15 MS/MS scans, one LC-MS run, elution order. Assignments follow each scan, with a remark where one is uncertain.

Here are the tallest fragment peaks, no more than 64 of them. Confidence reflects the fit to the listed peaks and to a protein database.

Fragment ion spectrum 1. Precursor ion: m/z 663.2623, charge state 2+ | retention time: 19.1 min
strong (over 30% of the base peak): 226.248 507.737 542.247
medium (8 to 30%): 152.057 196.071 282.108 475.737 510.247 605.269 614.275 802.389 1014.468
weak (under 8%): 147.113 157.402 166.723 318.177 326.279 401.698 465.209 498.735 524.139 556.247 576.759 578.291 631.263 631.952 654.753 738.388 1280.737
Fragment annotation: y9^2+ = 507.737, y10-98^2+ = 542.247, p-98^2+ = 614.275, y9 = 1014.468, y9-64^2+ = 475.737, y7 = 802.389, y7^2+ = 401.698, y3 = 318.177, p-64^2+ = 631.263, y4 = 465.209, p-17^2+ = 654.753, y7-64 = 738.388, y5 = 578.291, y9-18^2+ = 498.735, y1 = 147.113, b5 = 524.139
Suggested sequence: GSS(+79.97)PDSHLM(+15.99)GNK
Conf.: 0.98
Formula: C49H81N16O23PS
Error: -1.4 ppm
Observed mass: 1324.510 Da
Residues whose order the peaks leave open: G1-S3, P4-D5, S6-H7, G10-N11

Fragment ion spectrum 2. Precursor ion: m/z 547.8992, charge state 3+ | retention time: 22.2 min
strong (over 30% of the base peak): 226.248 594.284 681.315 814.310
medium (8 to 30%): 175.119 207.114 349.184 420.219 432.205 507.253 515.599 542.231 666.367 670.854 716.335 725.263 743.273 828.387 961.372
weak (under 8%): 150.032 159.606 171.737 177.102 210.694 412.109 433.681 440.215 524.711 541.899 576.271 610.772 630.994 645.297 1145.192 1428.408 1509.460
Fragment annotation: y7 = 681.315, b8 = 814.310, y6 = 594.284, y4 = 420.219, y5 = 507.253, y8 = 828.387, b7 = 743.273, b7-18 = 725.263, b9 = 961.372, b9-98^2+ = 432.205, y1 = 175.119, p-17^3+ = 542.231, y3 = 349.184, b8-98 = 716.335, b7-98 = 645.297, b10^2+ = 524.711, y6-18 = 576.271, p-18^3+ = 541.899
Suggested sequence: SRSSS(+79.97)SAAFSSSASSR
Conf.: 0.30
Lower-ranked matches: SRSS(+79.97)SSAAFSSSASSR, 0.30; SRS(+79.97)SSSAAFSSSASSR, 0.25; S(+79.97)RSSSSAAFSSSASSR, 0.10
The peaks do not settle the modification site.
Observed mass: 1640.676 Da

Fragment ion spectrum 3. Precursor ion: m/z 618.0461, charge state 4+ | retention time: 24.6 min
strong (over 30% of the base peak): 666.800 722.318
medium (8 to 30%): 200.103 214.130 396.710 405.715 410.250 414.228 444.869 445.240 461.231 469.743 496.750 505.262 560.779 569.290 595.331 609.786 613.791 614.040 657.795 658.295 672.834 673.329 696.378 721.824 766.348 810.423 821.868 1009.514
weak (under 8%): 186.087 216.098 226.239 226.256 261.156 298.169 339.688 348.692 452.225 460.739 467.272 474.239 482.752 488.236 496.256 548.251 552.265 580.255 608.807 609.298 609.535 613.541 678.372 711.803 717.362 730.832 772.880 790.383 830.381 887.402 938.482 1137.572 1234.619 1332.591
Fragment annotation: y12^2+ = 666.800, y13-17^2+ = 722.318, b9^2+ = 469.743, b6 = 595.331, y14^2+ = 766.348, b10^2+ = 505.262, y4 = 445.240, b10-17^2+ = 496.750, b11^2+ = 569.290, b8 = 810.423, b8^2+ = 405.715, p-17^4+ = 613.791, b11-17^2+ = 560.779, b9-17^2+ = 461.231, b4 = 410.250, y12-18^2+ 13C = 658.295, p-17^4+ 13C = 614.040, y12^3+ = 444.869, y15-17^2+ = 821.868, b7 = 696.378, b2 = 214.130, y12-18^2+ = 657.795, b8-18^2+ = 396.710, y13-18^2+ = 721.824, b10 = 1009.514, int QA = 200.103, b7^2+ = 348.692, b5 = 467.272, y13^2+ = 730.832, y14-98^2+ = 717.362, b12-18^2+ = 608.807, b6^2+ = 298.169, y12 = 1332.591, b9-18^2+ = 460.739, b9 = 938.482, b11 = 1137.572, b10-18^2+ = 496.256, p-18^4+ = 613.541, y16^2+ = 887.402, y2 = 261.156, int GQ = 186.087, b12 = 1234.619, b7-18 = 678.372, b7-18^2+ = 339.688, int TN = 216.098, int SVQH = 452.225, y15^2+ = 830.381
Suggested sequence: GRPVGQTNQAQPSVQHTAS(+79.97)PSNK
Conf.: 0.90
Lower-ranked matches: GRPVGQTNQAQPSVQHT(+79.97)ASPSNK, 0.10
The peaks do not settle the modification site.
Formula: C98H162N35O38P
Error: -0.2 ppm
Observed mass: 2468.155 Da
Residues whose order the peaks leave open: G1-R2, P3-V4, S13-S19, P20-S21, N22-K23

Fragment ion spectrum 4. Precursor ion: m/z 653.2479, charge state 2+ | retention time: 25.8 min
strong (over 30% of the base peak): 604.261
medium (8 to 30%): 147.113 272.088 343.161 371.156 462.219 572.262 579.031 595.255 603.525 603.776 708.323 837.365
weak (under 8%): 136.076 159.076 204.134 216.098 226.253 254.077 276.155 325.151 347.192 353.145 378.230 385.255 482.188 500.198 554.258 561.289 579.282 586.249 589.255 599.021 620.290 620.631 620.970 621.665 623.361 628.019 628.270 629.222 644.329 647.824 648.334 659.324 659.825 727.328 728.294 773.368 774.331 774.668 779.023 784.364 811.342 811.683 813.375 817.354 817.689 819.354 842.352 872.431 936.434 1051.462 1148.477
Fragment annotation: p-98^2+ = 604.261, y7 = 837.365, b3-98 = 272.088, y6 = 708.323, y4 = 462.219, y1 = 147.113, b4-98 = 371.156, y7-64 = 773.368, y3 = 347.192, y5 = 561.289, y8 = 936.434, y7-18 = 819.354, y2 = 276.155, y9 = 1051.462, y6-64 = 644.329, b5-98 = 500.198, y8-64 = 872.431
Suggested sequence: SS(+79.97)DVEM(+15.99)VDAEK
Conf.: 0.55
Lower-ranked matches: S(+79.97)SDVEM(+15.99)VDAEK, 0.45
The peaks do not settle the modification site.
Observed mass: 1304.481 Da

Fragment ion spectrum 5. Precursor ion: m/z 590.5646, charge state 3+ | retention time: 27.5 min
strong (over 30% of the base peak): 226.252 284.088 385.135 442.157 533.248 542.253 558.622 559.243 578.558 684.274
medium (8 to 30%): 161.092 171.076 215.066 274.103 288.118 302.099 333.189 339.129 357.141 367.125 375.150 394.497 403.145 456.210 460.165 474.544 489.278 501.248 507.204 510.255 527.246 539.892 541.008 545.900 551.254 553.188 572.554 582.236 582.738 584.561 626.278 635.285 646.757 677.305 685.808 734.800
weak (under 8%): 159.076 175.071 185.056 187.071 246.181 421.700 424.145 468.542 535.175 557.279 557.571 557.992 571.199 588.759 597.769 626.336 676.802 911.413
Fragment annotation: y11-98^2+ = 542.253, b4-18 = 385.135, y13^2+ = 684.274, b3-18 = 284.088, b5-18 = 442.157, b2 = 215.066, y14^2+ = 734.800, a3 = 274.103, b3 = 302.099, y12-18^2+ = 646.757, y3 = 333.189, y13-98^2+ = 635.285, y5 = 489.278, b4 = 403.145, y14-98^2+ = 685.808, y11-18^2+ 13C = 582.738, int TGE = 288.118, y11-18^2+ = 582.236, a4 = 375.150, p-18^3+ = 584.561, b5 = 460.165, int TG = 159.076, a2 = 187.071, y8-98^2+ = 421.700, y6 = 626.336, b6-18 = 571.199
Suggested sequence: (+42.01)-GDSTGEPGSS(+79.97)M(+15.99)HGVTGR
Conf.: 0.90
Lower-ranked matches: (+42.01)-GDSTGEPGS(+79.97)SM(+15.99)HGVTGR, 0.10
The peaks do not settle the modification site.
Formula: C65H105N22O32PS
Error: -0.2 ppm
Observed mass: 1768.672 Da
Residues whose order the peaks leave open: G1-D2, E6-M11, G13-V14, T15-R17

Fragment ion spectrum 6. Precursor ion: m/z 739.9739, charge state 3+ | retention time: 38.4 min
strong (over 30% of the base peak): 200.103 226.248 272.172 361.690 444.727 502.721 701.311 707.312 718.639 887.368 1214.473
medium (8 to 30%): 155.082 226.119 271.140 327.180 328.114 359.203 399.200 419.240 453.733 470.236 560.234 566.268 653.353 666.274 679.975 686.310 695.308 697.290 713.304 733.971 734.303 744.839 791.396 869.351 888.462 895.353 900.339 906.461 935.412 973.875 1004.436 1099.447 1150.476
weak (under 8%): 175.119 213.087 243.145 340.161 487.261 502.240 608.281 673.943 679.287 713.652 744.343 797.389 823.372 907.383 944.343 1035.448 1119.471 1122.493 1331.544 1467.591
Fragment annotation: y8^2+ = 502.721, y6-98^2+ = 361.690, b13 = 1214.473, y2 = 272.172, p-98^3+ = 707.312, p-64^3+ = 718.639, b10 = 887.368, b3 = 200.103, y5 = 653.353, y5^2+ = 327.180, p-17^3+ = 734.303, y8-98^2+ = 453.733, y3 = 419.240, b13-64 = 1150.476, y8 = 1004.436, b12 = 1099.447, y11^2+ = 666.274, y9^2+ = 560.234, int PDD = 328.114, b4 = 271.140, p-18^3+ = 733.971, b19^2+ = 973.875, b8 = 713.304, y8-98 = 906.461, b18^2+ = 900.339, b10-18 = 869.351, b7 = 566.268, y19^3+ = 697.290, y15^2+ = 895.353, y1 = 175.119, y9 = 1119.471, y7 = 907.383, y11 = 1331.544, a4 = 243.145, b16-98 = 1467.591, b12-64 = 1035.448, b5-18 = 340.161, b10-64 = 823.372, int PD = 213.087
Suggested sequence: GAAASAHM(+15.99)SSPDDPSS(+79.97)PHFPR
Conf.: 0.80
Lower-ranked matches: GAAASAHM(+15.99)SSPDDPS(+79.97)SPHFPR, 0.20
The peaks do not settle the modification site.
Observed mass: 2216.900 Da

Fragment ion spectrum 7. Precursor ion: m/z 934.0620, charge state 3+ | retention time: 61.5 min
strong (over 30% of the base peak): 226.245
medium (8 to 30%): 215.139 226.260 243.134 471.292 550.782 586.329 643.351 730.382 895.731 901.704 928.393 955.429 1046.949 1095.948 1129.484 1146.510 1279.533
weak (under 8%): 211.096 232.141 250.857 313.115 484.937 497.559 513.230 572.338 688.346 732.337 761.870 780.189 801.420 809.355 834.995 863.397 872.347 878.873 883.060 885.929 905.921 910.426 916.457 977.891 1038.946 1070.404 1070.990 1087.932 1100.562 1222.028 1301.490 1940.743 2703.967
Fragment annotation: a2 = 215.139, y8 = 730.382, y7 = 643.351, b2 = 243.134, y6 = 586.329, p-17^3+ = 928.393, y12 = 1146.510, y24^2+ = 1279.533, y12-17 = 1129.484, y2 = 232.141, y23^2+ = 1222.028, y10 = 916.457, y9 = 801.420, b19-18^2+ = 1070.404, y17^2+ = 878.873
Suggested sequence: LEDGEEEELKAT(+79.97)TEDDDASGPSGLGR
Conf.: 0.50
Lower-ranked matches: LEDGEEEELKATT(+79.97)EDDDASGPSGLGR, 0.40
The peaks do not settle the modification site.
Observed mass: 2799.164 Da

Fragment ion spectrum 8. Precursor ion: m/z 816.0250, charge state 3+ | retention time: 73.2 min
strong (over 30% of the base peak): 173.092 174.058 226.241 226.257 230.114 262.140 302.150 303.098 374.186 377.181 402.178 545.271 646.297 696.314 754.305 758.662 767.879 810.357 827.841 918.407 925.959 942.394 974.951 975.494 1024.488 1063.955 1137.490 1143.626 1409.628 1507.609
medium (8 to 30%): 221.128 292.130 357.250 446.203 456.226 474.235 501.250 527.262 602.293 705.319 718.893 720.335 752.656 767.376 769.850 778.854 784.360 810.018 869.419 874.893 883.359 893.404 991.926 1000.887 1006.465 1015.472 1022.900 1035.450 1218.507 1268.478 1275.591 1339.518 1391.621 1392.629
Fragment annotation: y17^2+ = 942.394, y14^2+ = 754.305, y15^2+ = 827.841, y21^3+ = 758.662, y20^2+ = 1063.955, int TQ = 230.114, b3-18 = 302.150, y14 = 1507.609, b2 = 173.092, y21^2+ = 1137.490, y14-98 = 1409.628, y2 = 262.140, p-18^3+ 13C = 810.357, b4 = 377.181, b6-18 = 545.271, y18^2+ = 991.926, y17-98^2+ = 893.404, y16-17^2+ = 883.359, b20^2+ = 1035.450, y14-98^2+ = 705.319, y7 = 784.360, int FGS = 292.130, b5-18 = 446.203, int TQFP = 474.235, y15-98^2+ = 778.854, y11 = 1268.478, p-18^3+ = 810.018, y12 = 1339.518
Suggested sequence: ATFGSVTQFPAASTS(+79.97)EGNHVDDK
Conf.: 0.65
Lower-ranked matches: ATFGSVTQFPAAST(+79.97)SEGNHVDDK, 0.15; ATFGSVTQFPAAS(+79.97)TSEGNHVDDK, 0.15
The peaks do not settle the modification site.
Observed mass: 2445.053 Da

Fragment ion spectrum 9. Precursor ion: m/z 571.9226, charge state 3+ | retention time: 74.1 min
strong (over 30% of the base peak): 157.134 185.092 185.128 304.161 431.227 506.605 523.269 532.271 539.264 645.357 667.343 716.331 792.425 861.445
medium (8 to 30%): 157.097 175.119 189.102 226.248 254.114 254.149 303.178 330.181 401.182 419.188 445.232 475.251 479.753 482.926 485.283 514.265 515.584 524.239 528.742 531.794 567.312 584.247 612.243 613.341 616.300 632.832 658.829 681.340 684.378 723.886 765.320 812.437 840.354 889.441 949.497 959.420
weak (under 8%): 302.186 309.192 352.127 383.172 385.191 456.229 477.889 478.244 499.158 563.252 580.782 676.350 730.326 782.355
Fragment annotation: a2 = 157.134, y12-98^2+ = 716.331, p-98^3+ = 539.264, b2 = 185.128, y8-98^2+ = 475.251, y12^2+ = 765.320, y6-98 = 684.378, y10-98^2+ = 567.312, y11-98^2+ = 632.832, y7-98 = 812.437, y9-98^2+ = 531.794, y1 = 175.119, y4-98 = 485.283, b3-98 = 254.149, y8-98 = 949.497, y2 = 303.178, y10^2+ = 616.300, y5-98 = 613.341, y8^2+ = 524.239, b3 = 352.127, b4-98 = 385.191, y9^2+ = 580.782, y6 = 782.355, b5-98 = 456.229, y6-17^2+ = 383.172
Suggested sequence: ALS(+79.97)MAIHQAQLS(+79.97)QR
Conf.: 0.99
Formula: C65H114N22O26P2S
Error: -0.6 ppm
Observed mass: 1712.746 Da
Residues whose order the peaks leave open: A1-L2, H7-Q8, A9-S12

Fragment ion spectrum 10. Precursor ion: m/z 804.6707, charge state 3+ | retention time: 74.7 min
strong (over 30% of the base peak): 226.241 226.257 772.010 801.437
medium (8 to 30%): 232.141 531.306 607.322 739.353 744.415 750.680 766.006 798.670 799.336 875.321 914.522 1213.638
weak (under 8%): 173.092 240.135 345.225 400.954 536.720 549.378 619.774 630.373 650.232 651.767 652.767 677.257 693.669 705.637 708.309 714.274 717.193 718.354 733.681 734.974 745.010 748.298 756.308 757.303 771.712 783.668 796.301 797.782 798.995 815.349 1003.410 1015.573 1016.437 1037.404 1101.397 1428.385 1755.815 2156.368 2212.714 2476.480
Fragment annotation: p-98^3+ = 772.010, y7 = 801.437, y8 = 914.522, y4 = 531.306, y11-98^2+ = 607.322, b7-98 = 875.321, p-17^3+ 13C = 799.336, p-18^3+ = 798.670, y2 = 232.141, y11-98 = 1213.638, y6 = 744.415, y5 = 630.373, y9 = 1015.573, b8-98 = 1003.410, b12-98^2+ = 757.303, b10-98^2+ = 650.232, b5 = 677.257, b8 = 1101.397, y3 = 345.225, p-17^3+ = 798.995, b12-17^2+ = 797.782
Suggested sequence: DM(+15.99)ERES(+79.97)EKS(+79.97)ETIGNVWIGR
Conf.: 0.99
Formula: C93H152N28O41P2S
Error: +1.5 ppm
Observed mass: 2410.990 Da
Residues whose order the peaks leave open: D1-E5, S6-K8, S9-E10, G18-R19

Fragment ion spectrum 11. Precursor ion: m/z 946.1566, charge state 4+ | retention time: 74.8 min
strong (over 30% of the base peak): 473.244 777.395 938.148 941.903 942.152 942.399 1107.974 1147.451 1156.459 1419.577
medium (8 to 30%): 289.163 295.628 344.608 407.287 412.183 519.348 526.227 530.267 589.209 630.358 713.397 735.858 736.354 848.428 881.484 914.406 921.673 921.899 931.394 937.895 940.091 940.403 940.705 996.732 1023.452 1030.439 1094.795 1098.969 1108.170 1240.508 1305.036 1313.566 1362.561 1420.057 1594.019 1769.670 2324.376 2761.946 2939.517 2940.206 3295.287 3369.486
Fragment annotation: p-17^4+ 13C2 = 942.399, p-17^4+ 13C = 942.152, y8^2+ = 473.244, b22^2+ = 1156.459, b22-18^2+ = 1147.451, p-17^4+ = 941.903, y6 = 777.395, b25^2+ = 1305.036, y2 = 289.163, y8-64 = 881.484, y6-64 = 713.397, y13^2+ 13C = 736.354, y7 = 848.428, y9^2+ = 530.267, y5 = 630.358, int PAENN = 526.227, int PAEN = 412.183, b24^2+ = 1240.508, p-98^4+ = 921.673, y13^2+ = 735.858
Suggested sequence: SEEGDGTPHSSAS(+79.97)PFSRESASQPAENNPAM(+15.99)DLINR
Conf.: 0.40
Lower-ranked matches: SEEGDGT(+79.97)PHSSASPFSRESASQPAENNPAM(+15.99)DLINR, 0.20; SEEGDGTPHSS(+79.97)ASPFSRESASQPAENNPAM(+15.99)DLINR, 0.10; SEEGDGTPHS(+79.97)SASPFSRESASQPAENNPAM(+15.99)DLINR, 0.10
The peaks do not settle the modification site.
Observed mass: 3780.597 Da

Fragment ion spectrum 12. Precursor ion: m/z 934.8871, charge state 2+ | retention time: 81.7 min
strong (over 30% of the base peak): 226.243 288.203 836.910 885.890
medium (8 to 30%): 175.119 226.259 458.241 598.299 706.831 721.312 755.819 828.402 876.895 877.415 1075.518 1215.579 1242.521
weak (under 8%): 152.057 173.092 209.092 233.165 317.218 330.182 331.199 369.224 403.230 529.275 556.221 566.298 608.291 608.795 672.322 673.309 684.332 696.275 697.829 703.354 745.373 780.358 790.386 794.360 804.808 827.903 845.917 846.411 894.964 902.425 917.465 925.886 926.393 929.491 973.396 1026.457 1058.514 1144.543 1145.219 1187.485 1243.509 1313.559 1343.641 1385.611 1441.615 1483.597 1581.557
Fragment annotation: p-98^2+ = 885.890, y2 = 288.203, y9 = 1075.518, y14-98^2+ = 755.819, y1 = 175.119, y11-98 = 1215.579, y7 = 877.415, b5-98 = 458.241, y13^2+ = 721.312, y10 = 1242.521, b5 = 556.221, y11-98^2+ 13C = 608.795, b6-98 = 529.275, y13-98^2+ = 672.322, p-18^2+ 13C = 926.393, b14-98 = 1483.597, y11-98^2+ = 608.291, y6 = 790.386, y10-98 = 1144.543, b3-98 = 330.182, b7-98 = 696.275, y14^2+ = 804.808, y4 = 566.298, a2 = 233.165, p-18^2+ = 925.886, y13 = 1441.615, y5 = 703.354, y3 = 403.230, b14 = 1581.557, y13-98 = 1343.641, y11 = 1313.559
Suggested sequence: LFS(+79.97)GAAS(+79.97)PTSSHYDIR
Conf.: 0.99
Formula: C75H115N21O31P2
Error: +2.9 ppm
Observed mass: 1867.760 Da
Residues whose order the peaks leave open: L1-F2, G4-A5, P8-T9

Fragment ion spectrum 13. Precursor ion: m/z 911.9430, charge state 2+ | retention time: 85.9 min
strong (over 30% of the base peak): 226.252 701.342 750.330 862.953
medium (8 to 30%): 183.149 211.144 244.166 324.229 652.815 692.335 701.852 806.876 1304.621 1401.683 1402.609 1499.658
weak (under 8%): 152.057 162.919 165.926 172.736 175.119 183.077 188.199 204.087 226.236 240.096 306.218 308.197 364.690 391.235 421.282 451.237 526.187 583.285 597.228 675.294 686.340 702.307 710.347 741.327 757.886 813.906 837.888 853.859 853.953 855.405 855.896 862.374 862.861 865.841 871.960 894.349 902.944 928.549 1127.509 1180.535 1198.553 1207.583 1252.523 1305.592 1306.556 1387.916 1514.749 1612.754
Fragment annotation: y14^2+ = 750.330, y14-98^2+ = 701.342, p-98^2+ = 862.953, b2 = 211.144, y13-98 = 1304.621, y13 = 1402.609, y14 = 1499.658, y13-98^2+ = 652.815, y14-98 = 1401.683, a2 = 183.149, y15^2+ = 806.876, b3 = 324.229, b4 = 421.282, b3-18 = 306.218, y14-18^2+ = 741.327, y12-98 = 1207.583, y1 = 175.119, y15-98^2+ = 757.886, y16^2+ = 855.405, y5 = 583.285, p-18^2+ = 902.944, int PLP = 308.197, y15 = 1612.754, y15-98 = 1514.749, y8 = 894.349, int PPPV = 391.235
Suggested sequence: IPLPPPVQSGSS(+79.97)FSSSR
Conf.: 0.45
Lower-ranked matches: IPLPPPVQSGS(+79.97)SFSSSR, 0.30; IPLPPPVQS(+79.97)GSSFSSSR, 0.15
The peaks do not settle the modification site.
Observed mass: 1821.871 Da

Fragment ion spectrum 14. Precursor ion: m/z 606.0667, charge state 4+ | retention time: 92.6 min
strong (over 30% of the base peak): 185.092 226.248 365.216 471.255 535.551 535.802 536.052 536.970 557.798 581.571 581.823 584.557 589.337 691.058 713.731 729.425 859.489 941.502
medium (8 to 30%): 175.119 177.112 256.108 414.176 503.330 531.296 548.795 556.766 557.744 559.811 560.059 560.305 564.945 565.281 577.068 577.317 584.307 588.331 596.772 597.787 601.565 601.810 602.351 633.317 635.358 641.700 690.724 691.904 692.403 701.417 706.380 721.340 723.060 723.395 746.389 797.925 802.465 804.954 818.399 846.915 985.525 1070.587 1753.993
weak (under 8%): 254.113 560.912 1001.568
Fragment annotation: p-98^4+ 13C = 581.823, p-98^4+ = 581.571, y6 = 729.425, y6^2+ = 365.216, b2 = 185.092, y14^3+ = 536.970, y8 = 941.502, y20^4+ 13C = 584.557, y8^2+ = 471.255, y14^2+ = 804.954, y17^3+ = 641.700, y20^4+ = 584.307, b15^2+ = 846.915, y12^2+ 13C = 692.403, y4 = 503.330, y1 = 175.119, p-18^4+ = 601.565, b15-98^2+ = 797.925, y19^3+ = 746.389, y12^2+ = 691.904, p-17^4+ = 601.810, b15^3+ = 564.945, y11^2+ = 635.358, y18^3+ = 690.724, b3-98 = 254.113
Suggested sequence: SPS(+79.97)FSVKPELSIKPDPESLKR
Conf.: 0.50
Lower-ranked matches: SPSFS(+79.97)VKPELSIKPDPESLKR, 0.40; S(+79.97)PSFSVKPELSIKPDPESLKR, 0.05
The peaks do not settle the modification site.
Observed mass: 2420.238 Da

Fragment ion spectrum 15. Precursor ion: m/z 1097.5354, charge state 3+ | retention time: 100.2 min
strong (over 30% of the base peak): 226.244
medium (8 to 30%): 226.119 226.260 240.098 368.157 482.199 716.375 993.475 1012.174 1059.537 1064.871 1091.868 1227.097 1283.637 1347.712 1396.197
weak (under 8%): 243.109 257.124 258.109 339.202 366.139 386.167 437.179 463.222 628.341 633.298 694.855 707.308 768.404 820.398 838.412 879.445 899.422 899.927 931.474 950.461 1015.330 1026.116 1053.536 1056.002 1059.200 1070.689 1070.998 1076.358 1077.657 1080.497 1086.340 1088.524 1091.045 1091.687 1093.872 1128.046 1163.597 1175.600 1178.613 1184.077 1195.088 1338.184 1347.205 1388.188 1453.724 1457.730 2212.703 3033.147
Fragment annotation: y24^2+ = 1396.197, y24-98^2+ 13C = 1347.712, y8 = 993.475, y21^2+ = 1227.097, p-98^3+ = 1064.871, y6 = 716.375, b2-18 = 240.098, b3-18 = 368.157, b4-18 = 482.199, p-17^3+ = 1091.868, y22^2+ = 1283.637, y24-98^2+ = 1347.205, y7 = 879.445, b3 = 386.167, y15^2+ 13C = 899.927, y10 = 1163.597, b2 = 258.109, b7-18 = 820.398, y4 = 463.222, b6-18 = 707.308, y12^2+ = 694.855, int PQI = 339.202, y15^2+ = 899.422, y13-98 = 1457.730, b18-17^2+ = 1056.002, b7 = 838.412
Suggested sequence: EQQNPQISIDNIINKS(+79.97)PQAVNYPRPSIM(+15.99)
Conf.: 0.90
Formula: C138H225N40O49PS
Error: +1.3 ppm
Observed mass: 3289.584 Da
Residues whose order the peaks leave open: E1-Q2, P5-Q6, S8-I13, N14-S16, P17-Q18, A19-V20, P23-R24, P25-M28

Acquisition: Taxon: Arabidopsis thaliana. Peptides were produced with trypsin as the protease. Measured on Q Exactive (HCD).